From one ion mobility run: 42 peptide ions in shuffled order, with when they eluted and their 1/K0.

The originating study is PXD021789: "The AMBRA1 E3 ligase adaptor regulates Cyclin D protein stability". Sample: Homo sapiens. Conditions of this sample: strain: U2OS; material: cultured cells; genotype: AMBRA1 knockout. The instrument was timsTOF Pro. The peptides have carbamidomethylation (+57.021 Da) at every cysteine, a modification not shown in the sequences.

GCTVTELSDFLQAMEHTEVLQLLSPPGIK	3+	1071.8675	44.5	1.113
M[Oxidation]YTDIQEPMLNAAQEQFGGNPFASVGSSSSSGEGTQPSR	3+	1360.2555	28.5	1.179
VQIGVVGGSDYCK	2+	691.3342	15.0	0.984
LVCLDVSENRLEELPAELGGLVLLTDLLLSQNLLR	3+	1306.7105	47.1	1.195
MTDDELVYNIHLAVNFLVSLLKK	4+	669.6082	47.0	0.918
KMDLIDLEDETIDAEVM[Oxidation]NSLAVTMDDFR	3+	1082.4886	39.7	1.085
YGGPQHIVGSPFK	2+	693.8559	14.8	1.000
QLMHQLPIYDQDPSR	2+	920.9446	18.2	1.119
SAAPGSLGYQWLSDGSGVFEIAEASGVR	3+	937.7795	35.3	1.118
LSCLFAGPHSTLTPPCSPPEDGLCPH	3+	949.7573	24.0	1.010
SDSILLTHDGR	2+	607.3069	10.6	0.955
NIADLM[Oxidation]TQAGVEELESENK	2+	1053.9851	21.1	1.191
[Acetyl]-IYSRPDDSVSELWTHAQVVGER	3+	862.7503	29.8	1.131
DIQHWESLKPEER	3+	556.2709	15.2	0.860
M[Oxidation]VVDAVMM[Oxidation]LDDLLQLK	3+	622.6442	36.7	0.903
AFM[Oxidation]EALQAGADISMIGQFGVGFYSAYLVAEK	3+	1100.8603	46.1	1.125
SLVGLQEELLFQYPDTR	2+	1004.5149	30.9	1.181
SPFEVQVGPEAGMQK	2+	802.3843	19.3	1.054
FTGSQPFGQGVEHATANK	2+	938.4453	13.0	1.189
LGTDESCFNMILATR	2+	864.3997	24.8	1.088
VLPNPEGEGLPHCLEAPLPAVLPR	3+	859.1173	28.9	1.013
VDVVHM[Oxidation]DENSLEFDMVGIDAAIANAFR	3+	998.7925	40.0	1.045
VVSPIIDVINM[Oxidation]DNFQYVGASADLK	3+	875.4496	32.6	0.993
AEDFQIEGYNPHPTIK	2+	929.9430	18.1	1.116
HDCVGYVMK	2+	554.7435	7.9	0.892
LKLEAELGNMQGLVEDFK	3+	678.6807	29.8	0.922
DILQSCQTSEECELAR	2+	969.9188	16.8	1.122
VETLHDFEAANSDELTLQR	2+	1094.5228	20.9	1.230
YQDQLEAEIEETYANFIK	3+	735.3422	36.0	1.024
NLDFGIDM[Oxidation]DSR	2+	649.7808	18.0	0.945
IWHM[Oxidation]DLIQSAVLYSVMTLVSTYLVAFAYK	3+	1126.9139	47.3	1.150
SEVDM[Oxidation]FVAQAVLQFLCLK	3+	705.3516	46.8	0.954
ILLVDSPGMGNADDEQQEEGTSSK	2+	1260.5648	19.1	1.267
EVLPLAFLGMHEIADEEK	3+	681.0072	32.0	0.988
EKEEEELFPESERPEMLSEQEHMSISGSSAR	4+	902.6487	20.4	1.079
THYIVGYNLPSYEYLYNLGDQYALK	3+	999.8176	31.9	1.086
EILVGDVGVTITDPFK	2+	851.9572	30.4	1.107
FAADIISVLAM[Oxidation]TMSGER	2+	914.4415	38.6	1.111
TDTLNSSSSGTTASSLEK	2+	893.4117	9.9	1.119
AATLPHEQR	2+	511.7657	1.2	0.862
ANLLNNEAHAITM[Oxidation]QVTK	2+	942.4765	19.1	1.173
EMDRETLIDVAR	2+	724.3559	16.4	1.008